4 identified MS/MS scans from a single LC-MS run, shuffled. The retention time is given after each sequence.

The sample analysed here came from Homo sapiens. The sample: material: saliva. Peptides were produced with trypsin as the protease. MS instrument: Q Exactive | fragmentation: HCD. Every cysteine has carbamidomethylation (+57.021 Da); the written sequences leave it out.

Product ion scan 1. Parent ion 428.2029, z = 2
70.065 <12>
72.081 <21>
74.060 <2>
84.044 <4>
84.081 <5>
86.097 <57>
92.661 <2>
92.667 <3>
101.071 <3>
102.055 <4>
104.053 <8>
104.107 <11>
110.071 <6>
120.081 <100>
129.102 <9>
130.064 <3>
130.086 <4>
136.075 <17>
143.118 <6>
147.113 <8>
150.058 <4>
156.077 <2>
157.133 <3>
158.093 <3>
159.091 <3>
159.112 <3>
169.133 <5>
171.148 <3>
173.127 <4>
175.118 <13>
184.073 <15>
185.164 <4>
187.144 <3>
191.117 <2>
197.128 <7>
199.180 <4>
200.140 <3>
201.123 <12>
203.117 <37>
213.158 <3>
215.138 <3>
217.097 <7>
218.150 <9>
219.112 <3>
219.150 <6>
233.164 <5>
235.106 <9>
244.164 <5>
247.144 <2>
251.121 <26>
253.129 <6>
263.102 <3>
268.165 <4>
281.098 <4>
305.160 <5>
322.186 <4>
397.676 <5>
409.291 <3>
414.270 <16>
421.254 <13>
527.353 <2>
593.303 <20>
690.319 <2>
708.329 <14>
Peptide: FDGDVFR
P(correct): 0.98
Close rivals: n/a
Marked peaks:
y1: 175.12
y2: 322.19
y3: 421.25
y5: 593.30
y6: 708.33
b2: 263.10
y1-NH3: 158.09
y2-NH3: 305.16
y6-H2O: 690.32
a2: 235.11
imm. V: 72.08
imm. F: 120.08
Eluted at 38.8 min

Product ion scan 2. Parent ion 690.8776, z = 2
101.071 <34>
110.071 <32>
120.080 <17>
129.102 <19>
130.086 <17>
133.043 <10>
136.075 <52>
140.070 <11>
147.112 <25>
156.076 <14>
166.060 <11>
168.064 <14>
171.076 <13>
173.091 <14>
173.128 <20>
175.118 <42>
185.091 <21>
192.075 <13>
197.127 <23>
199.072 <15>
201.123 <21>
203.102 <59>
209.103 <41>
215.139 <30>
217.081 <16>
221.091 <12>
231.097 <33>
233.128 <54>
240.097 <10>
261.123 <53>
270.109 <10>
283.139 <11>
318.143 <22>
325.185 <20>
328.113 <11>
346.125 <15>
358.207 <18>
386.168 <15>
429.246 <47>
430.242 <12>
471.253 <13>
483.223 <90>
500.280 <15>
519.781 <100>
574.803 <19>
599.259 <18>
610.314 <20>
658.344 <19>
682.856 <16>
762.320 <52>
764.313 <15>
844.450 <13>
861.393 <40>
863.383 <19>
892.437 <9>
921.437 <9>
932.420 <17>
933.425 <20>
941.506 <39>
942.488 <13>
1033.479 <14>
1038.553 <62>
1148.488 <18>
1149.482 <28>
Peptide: LTQPPSVSAAPGQK
P(correct): 0.99
Close rivals: n/a
Marked peaks:
y1: 147.11
y4: 429.25
y5: 500.28
y7: 658.34
y9: 844.45
y10: 941.51
y10++: 471.25
y11: 1038.55
y11++: 519.78
b2: 215.14
y1-H2O: 129.10
y1-NH3: 130.09
y12-H2O++: 574.80
b2-H2O: 197.13
b3-H2O: 325.19
int. PGQ: 283.14
imm. Q: 101.07
Eluted at 28.1 min

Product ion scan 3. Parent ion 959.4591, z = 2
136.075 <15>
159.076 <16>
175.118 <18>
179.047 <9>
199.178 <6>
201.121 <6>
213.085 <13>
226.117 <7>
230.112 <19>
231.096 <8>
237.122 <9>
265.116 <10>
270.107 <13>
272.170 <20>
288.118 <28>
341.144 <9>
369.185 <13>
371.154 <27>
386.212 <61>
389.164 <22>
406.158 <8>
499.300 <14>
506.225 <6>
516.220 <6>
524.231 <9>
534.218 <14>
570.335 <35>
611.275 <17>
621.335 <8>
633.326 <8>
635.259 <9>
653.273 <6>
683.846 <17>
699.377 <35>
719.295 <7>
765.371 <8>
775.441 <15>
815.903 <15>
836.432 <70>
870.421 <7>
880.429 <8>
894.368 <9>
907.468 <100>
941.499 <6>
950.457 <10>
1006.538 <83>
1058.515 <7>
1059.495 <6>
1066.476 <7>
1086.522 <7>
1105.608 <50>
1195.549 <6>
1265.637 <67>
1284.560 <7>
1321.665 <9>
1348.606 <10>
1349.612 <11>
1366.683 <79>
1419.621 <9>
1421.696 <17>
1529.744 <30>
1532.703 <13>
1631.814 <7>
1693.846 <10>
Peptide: TGETYTCVVAHEALPNR
P(correct): 0.99
Close rivals: n/a
Marked peaks:
y1: 175.12
y3: 386.21
y4: 499.30
y5: 570.34
y6: 699.38
y7: 836.43
y8: 907.47
y9: 1006.54
y10: 1105.61
y11: 1265.64
y11++: 633.33
y12: 1366.68
y12++: 683.85
y13: 1529.74
y13++: 765.37
y14++: 815.90
y15++: 880.43
b2: 159.08
b3: 288.12
b4: 389.16
b6: 653.27
b13: 1419.62
b14: 1532.70
y3-NH3: 369.19
b3-H2O: 270.11
b4-H2O: 371.15
b5-H2O: 534.22
b6-H2O: 635.26
b8-H2O: 894.37
precursor-H2O++: 950.46
int. ET-H2O: 213.09
int. ET: 231.10
int. TY-CO: 237.12
int. TY: 265.12
imm. Y: 136.08
Eluted at 43.7 min

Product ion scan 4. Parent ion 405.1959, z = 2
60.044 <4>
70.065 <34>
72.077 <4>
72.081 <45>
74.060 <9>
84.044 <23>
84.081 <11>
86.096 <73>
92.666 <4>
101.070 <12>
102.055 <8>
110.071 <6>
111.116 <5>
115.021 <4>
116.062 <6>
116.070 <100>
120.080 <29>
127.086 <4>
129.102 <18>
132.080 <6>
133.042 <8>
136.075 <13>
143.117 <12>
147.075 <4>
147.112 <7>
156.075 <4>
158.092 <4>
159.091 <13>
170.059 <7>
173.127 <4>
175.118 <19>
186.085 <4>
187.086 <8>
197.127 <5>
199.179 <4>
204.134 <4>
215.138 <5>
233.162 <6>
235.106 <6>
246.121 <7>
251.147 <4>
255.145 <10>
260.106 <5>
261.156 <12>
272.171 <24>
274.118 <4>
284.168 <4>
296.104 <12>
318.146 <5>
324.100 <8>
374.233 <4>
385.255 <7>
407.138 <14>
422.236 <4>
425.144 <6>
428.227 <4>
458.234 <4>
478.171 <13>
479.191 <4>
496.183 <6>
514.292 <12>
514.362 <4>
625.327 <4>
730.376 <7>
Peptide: CYTAVVP
P(correct): 0.95
Close rivals: n/a
Marked peaks:
y1: 116.07
y2: 215.14
b2: 324.10
b3: 425.14
b4: 496.18
y2-H2O: 197.13
b3-H2O: 407.14
b4-H2O: 478.17
a1: 133.04
a2: 296.10
imm. P: 70.07
imm. V: 72.08
imm. T: 74.06
imm. Y: 136.08
Eluted at 42.3 min